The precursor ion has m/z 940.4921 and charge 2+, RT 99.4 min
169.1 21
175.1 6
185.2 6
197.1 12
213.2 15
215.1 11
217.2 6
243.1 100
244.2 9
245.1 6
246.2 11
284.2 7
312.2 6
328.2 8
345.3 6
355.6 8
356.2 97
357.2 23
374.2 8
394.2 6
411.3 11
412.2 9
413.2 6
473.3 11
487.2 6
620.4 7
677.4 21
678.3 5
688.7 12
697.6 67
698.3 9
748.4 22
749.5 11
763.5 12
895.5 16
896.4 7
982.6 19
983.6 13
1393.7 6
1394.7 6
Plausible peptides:
1. LELMPVSQSFAGFQVAR (0.99)
Monoisotopic mass: 1878.9662 Da | Precursor error: +1.8 ppm | Matched intensity: 73% | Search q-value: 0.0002 | Order not fixed by the main ion series: L1-E2, P5-Q8
Ion assignments: 175.1: y1, 215.1: a2, 243.1: b2, 246.2: y2, 345.3: y3, 356.2: b3, 357.2: b3 13C, 473.3: y4, 487.2: b4, 620.4: y5, 677.4: y6, 678.3: y6 13C, 697.6: y13(2+), 748.4: y7, 749.5: y7 13C, 895.5: y8, 896.4: y8 13C, 982.6: y9, 983.6: y9 13C, 1393.7: y13, 1394.7: y13 13C

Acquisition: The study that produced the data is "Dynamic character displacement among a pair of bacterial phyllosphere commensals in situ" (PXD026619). The study covers Rhizobium sp. Leaf68 and Sphingomonas sp. Leaf257. Two leaf commensal bacteria, Sphingomonas Leaf257 and Rhizobium Leaf68, were recovered from Arabidopsis phyllosphere after mono- or co-colonization and their proteomes compared. Growth on agar served as a reference to in planta conditions. The aim was to test whether co-occurrence shifts proteome allocation. Digestion enzyme: trypsin. Spectra were acquired by HCD fragmentation; the instrument was Orbitrap Fusion. Low-resolution MS/MS; allow 0.5 m/z on fragment masses.